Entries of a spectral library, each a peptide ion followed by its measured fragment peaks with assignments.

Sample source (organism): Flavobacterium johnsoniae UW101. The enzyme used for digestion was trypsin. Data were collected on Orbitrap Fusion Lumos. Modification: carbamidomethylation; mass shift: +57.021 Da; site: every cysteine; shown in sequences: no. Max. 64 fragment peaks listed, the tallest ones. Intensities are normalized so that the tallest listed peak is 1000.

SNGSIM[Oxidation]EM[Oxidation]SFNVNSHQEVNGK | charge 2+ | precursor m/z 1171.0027
m/z:188.052 int:245
m/z:202.082 int:248 ion:b(2)
m/z:212.836 int:297
m/z:213.406 int:295
m/z:221.284 int:323
m/z:241.092 int:291 ion:b(3)-H2O
m/z:259.102 int:305 ion:b(3)
m/z:301.148 int:282 ion:y(3)-NH3
m/z:313.348 int:237
m/z:318.176 int:1000 ion:y(3)
m/z:328.123 int:591 ion:b(4)-H2O
m/z:346.132 int:310 ion:b(4)
m/z:417.242 int:433 ion:y(4)
m/z:441.206 int:328 ion:b(5)-H2O
m/z:546.283 int:442 ion:y(5)
m/z:590.249 int:308
m/z:655.132 int:298
m/z:657.318 int:354 ion:y(6)-NH3
m/z:674.347 int:338 ion:y(6)
m/z:770.214 int:306
m/z:794.378 int:309 ion:y(7)-NH3
m/z:807.328 int:338
m/z:811.402 int:578 ion:y(7)
m/z:898.429 int:520 ion:y(8)
m/z:915.551 int:312
m/z:1012.469 int:627 ion:y(9)
m/z:1013.485 int:345
m/z:1106.552 int:679
m/z:1225.573 int:350 ion:y(11)
m/z:1356.616 int:361
m/z:1459.686 int:583 ion:y(13)
ID confidence: 99%

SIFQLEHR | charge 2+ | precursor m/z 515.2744
m/z:110.070 int:37 ion:imm. H
m/z:120.080 int:323 ion:imm. F
m/z:128.106 int:34
m/z:129.101 int:68
m/z:136.075 int:28
m/z:147.112 int:27
m/z:157.133 int:53
m/z:158.092 int:18 ion:y(1)-NH3
m/z:165.101 int:116
m/z:171.112 int:23
m/z:173.127 int:1000 ion:a(2)
m/z:174.086 int:27
m/z:175.086 int:18
m/z:175.118 int:209 ion:y(1)
m/z:183.112 int:19 ion:b(2)-H2O
m/z:185.127 int:19
m/z:186.123 int:27
m/z:201.122 int:274 ion:b(2)
m/z:202.081 int:51
m/z:214.117 int:60
m/z:242.079 int:15
m/z:252.144 int:24
m/z:259.106 int:40
m/z:261.155 int:20
m/z:276.133 int:205 ion:int FQ
m/z:283.138 int:31
m/z:284.123 int:17
m/z:294.166 int:20 ion:y(2)-H2O
m/z:295.149 int:36 ion:y(2)-NH3
m/z:301.149 int:75
m/z:303.169 int:16
m/z:312.177 int:311 ion:y(2)
m/z:332.679 int:46 ion:y(5)-H2O++
m/z:333.172 int:44 ion:y(5)-NH3++
m/z:341.684 int:32 ion:y(5)++
m/z:348.190 int:49 ion:b(3)
m/z:365.216 int:16
m/z:375.197 int:15
m/z:389.217 int:26 ion:int IFQ
m/z:397.699 int:147
m/z:397.725 int:15
m/z:415.191 int:18
m/z:415.217 int:186 ion:y(6)++
m/z:416.194 int:18
m/z:423.206 int:24 ion:y(3)-H2O
m/z:424.192 int:16 ion:y(3)-NH3
m/z:441.218 int:171 ion:y(3)
m/z:470.332 int:33
m/z:476.247 int:15 ion:b(4)
m/z:497.235 int:23
m/z:498.236 int:26
m/z:537.274 int:20 ion:y(4)-NH3
m/z:554.301 int:543 ion:y(4)
m/z:603.305 int:32
m/z:655.315 int:15
m/z:664.348 int:66 ion:y(5)-H2O
m/z:665.334 int:83 ion:y(5)-NH3
m/z:682.359 int:428 ion:y(5)
m/z:769.393 int:16
m/z:794.390 int:44
m/z:812.399 int:50 ion:y(6)-NH3
m/z:829.425 int:913 ion:y(6)
m/z:843.358 int:15
m/z:845.434 int:31
ID confidence: 99%